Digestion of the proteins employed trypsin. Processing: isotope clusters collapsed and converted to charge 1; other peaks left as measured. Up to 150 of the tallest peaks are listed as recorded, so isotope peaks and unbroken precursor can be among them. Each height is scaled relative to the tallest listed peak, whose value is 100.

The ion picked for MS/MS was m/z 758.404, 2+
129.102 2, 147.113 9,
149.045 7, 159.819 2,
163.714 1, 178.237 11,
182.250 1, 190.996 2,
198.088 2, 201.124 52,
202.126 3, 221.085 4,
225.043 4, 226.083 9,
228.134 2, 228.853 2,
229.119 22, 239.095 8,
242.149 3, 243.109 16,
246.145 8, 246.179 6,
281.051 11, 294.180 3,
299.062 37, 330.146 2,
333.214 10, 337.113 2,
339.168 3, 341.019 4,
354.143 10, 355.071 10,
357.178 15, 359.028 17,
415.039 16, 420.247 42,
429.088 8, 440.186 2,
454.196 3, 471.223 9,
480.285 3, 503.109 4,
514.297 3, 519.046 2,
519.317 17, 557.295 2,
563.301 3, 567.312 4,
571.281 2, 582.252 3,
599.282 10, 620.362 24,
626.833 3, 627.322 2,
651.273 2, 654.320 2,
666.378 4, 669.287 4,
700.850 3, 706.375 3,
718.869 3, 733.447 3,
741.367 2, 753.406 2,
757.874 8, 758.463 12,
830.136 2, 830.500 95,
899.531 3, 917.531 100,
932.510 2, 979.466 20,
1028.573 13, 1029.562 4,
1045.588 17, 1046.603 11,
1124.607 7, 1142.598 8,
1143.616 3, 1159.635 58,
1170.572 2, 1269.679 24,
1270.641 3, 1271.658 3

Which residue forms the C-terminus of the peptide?
Lysine, K.

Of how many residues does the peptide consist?
Residues: 14.

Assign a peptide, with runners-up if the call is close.
DLQNQSPLTVSSVK
Confidence: 99%
Lower-ranked matches: nothing close

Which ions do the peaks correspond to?
y1-H2O = 129.102, y1 = 147.113, a2 = 201.124, a2 M+1 = 202.126, b2 = 229.119, LQ internal = 242.149, QN internal = 243.109, y2 = 246.179, y3 = 333.214, b3-H2O = 339.168, b3 = 357.178, y4 = 420.247, b4-NH3 = 454.196, b4 = 471.223, y10-H2O++ = 514.297, y5 = 519.317, a5 = 571.281, b5-NH3 = 582.252, b5 = 599.282, y6 = 620.362, b6-NH3 = 669.287, y7 = 733.447, y8 = 830.500, y9-H2O = 899.531, y9 = 917.531, y10-NH3 = 1028.573, y10 = 1045.588, y11-NH3 = 1142.598, y11 = 1159.635, y12-H2O = 1269.679, b12 = 1270.641

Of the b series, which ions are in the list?
b2, b3, b4, b5 and b12.

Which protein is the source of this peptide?
HECT-type E3 ubiquitin transferase (LOC118262707, A0A9R0CUZ7, Spodoptera frugiperda), residues 585 to 598 (other genes whose proteins hold it: 2).

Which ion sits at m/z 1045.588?
mz=1045.588; ion=y10; description=the last 10 residues (QSPLTVSSVK), charge 1+

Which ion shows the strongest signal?
Assignment for m/z 917.531: y9, i.e. the last 9 residues (SPLTVSSVK), charge 1+.